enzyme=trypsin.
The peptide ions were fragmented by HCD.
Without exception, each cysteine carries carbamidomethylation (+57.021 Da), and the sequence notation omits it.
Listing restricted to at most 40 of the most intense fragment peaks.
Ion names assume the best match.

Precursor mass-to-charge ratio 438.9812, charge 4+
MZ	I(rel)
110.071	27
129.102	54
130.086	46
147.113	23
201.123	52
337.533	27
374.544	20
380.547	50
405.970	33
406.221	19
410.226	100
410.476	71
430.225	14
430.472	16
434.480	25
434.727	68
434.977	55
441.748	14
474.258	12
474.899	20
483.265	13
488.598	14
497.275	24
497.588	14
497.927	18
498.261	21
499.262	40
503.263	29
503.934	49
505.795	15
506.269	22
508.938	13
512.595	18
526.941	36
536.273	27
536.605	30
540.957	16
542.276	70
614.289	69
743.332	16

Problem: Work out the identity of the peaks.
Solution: 147.113 (y1 +K), 505.795 (y8++), 337.533 (y8+++), 380.547 (y9+++ +E), 508.938 (y12+++ +RND), 410.226 (y13++++ +L), 499.262 (b4), 614.289 (b5 +D), 743.332 (b6 +E), 474.899 (b11+++), 512.595 (b12+++ +L), 536.273 (b13+++ +A), 129.102 (y1-H2O), 130.086 (y1-NH3), 201.123 (a2), 434.480 (parent-H2O++++), 434.727 (parent-NH3++++), 110.071 (imm H), 410.476 (y13++++ iso1), 434.977 (parent-NH3++++ iso1), 536.605 (b13+++ iso1)

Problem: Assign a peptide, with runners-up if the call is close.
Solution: DLRNDEHTRRELAK [95%]